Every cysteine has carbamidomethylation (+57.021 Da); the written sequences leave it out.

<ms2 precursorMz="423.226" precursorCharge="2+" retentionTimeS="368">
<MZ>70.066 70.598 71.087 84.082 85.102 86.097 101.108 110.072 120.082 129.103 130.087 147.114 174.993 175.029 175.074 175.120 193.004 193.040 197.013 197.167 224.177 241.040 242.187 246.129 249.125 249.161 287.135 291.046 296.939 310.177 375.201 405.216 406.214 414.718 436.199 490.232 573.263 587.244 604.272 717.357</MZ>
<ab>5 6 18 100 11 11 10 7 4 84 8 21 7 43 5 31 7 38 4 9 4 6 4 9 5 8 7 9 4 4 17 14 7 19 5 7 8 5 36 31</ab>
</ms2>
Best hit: KLNDAER
Match probability: 99%
Next best: -
Modifications: none
Molecular formula: C34H60N12O13
Calculated mass: 844.4403 Da
Share of listed intensity explained: 44%
Bonds covered: 5 of 6
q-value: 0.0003
Precursor neutral mass: 844.437 Da
Residues the ladder does not order: A5-E6
Interpreted peaks: 84.082 Imm-K-NH3, 86.097 Imm-L/I, 101.108 a1, 175.120 y1, 224.177 b2-H2O, 242.187 b2, 287.135 y2-NH3, 375.201 y3, 414.718 precursor-NH3++, 490.232 y4, 587.244 y5-NH3, 604.272 y5, 717.357 y6

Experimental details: Proteolytic enzyme: trypsin. These spectra were measured on Q Exactive.